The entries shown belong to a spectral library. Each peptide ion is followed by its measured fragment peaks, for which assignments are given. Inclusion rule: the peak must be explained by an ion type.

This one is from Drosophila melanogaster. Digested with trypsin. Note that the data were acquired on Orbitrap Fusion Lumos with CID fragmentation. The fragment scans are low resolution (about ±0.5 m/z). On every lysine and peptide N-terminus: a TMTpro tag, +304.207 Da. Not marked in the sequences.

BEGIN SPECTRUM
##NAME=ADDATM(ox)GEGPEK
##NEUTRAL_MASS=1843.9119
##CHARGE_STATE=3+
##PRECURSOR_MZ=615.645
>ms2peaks
1111.51=339 [b8] 734.44=668 [y4] 678.46=364 [y3 M+1] 677.44=726 [y3] 609.94=999 [prec-H2O+++]
588.38=264 [b3-H2O] 581.30=273 [y2 M+1] 580.27=967 [y2] 556.44=805 [b8++] 491.79=380 [b7++]
451.31=726 [y1] 367.79=989 [y4++] 339.33=929 [y3++ or b4++]
END SPECTRUM
Chance of being right: 99%